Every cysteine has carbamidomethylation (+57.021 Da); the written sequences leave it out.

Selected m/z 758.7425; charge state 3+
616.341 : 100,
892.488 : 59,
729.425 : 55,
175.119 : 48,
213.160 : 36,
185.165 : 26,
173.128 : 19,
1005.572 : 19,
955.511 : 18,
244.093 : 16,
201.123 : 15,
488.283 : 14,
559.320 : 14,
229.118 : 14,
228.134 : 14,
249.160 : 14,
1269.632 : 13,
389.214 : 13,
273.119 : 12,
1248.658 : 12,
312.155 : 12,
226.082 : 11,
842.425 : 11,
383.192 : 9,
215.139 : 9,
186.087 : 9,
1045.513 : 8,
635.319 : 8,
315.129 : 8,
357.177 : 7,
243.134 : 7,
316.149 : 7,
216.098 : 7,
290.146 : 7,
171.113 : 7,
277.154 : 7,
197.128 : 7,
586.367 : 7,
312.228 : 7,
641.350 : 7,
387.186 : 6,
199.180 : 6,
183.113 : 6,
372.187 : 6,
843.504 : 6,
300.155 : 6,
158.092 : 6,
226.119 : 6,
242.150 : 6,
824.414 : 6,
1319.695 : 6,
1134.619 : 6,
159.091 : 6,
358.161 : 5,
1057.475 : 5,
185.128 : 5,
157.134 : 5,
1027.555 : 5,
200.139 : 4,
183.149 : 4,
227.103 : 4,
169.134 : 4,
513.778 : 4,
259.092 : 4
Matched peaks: 616.341 = y6; 892.488 = y8; 729.425 = y7; 175.119 = y1; 213.160 = b2; 185.165 = a2; 1005.572 = y9; 955.511 = b9; 244.093 = internal NE; 201.123 = internal VE-28; 488.283 = y4; 559.320 = y5; 229.118 = internal VE; 228.134 = internal NI; 249.160 = internal LY-28; 1269.632 = b12; 389.214 = y3; 273.119 = y2-17; 1248.658 = y11; 226.082 = internal NE-18; 842.425 = b8; 215.139 = internal EL-28; 186.087 = internal AN; 315.129 = internal ANE; 357.177 = internal NEL; 243.134 = internal EL; 216.098 = internal NE-28; 290.146 = y2; 171.113 = internal LG; 277.154 = internal LY; 312.228 = b3; 641.350 = b6; 372.187 = y3-17; 158.092 = y1-17; 242.150 = internal LGA; 824.414 = b8-18; 1319.695 = y12; 1134.619 = y10; 358.161 = internal VEE; 185.128 = internal IA; 157.134 = internal IA-28; 200.139 = internal NI-28; 259.092 = internal EE
First choice: VLVEEASNIANELYLGAVVDR
Reliability: very likely, 90%
PTMs: none; Calculated mass: 2273.1903 Da; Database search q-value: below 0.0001; Protein match: Succinate--CoA ligase [ADP-forming] subunit beta (sucC, B6EHV6); Species: Aliivibrio salmonicida; Measured neutral mass: 2273.206 Da

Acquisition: Derived from Aliivibrio salmonicida LFI1238. Sample conditions: strain: LFI1238; medium: minimal medium with 1% beta-chitin as sole carbon source; time: mid-exponential phase. Digestion was done with trypsin. Setup: Q Exactive, HCD.